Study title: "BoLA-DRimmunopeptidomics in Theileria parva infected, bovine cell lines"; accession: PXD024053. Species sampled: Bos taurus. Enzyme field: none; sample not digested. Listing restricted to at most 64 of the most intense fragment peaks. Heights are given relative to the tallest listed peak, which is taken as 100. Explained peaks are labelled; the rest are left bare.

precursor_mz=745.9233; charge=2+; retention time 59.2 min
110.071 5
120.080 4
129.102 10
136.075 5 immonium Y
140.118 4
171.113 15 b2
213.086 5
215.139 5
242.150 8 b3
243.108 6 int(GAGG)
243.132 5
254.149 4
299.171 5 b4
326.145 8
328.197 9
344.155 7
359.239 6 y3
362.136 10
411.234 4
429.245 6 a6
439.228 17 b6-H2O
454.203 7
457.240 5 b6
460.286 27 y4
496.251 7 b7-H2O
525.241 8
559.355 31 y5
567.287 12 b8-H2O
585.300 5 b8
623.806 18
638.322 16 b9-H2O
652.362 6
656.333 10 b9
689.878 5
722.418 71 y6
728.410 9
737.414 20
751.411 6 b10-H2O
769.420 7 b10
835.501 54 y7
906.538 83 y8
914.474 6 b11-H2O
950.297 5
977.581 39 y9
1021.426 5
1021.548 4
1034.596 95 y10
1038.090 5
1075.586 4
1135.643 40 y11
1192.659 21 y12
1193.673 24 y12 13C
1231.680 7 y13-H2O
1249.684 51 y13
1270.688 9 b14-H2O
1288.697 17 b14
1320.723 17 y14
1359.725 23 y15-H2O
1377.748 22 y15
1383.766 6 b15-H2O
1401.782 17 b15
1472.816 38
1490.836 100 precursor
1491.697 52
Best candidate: IGAGGTGAALYVTRLA
Confidence in the match: 0.99
Molecular formula: C66H111N19O20; Calculated monoisotopic mass: 1489.8253 Da; Share of listed intensity explained: 77%; Bonds covered: 15 of 15; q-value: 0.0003; From protein: Cytochrome c oxidase subunit NDUFA4 (NDUFA4, Q01321); Protein positions: 22-37; Protein's organism: Bos taurus; Measured neutral mass: 1489.832 Da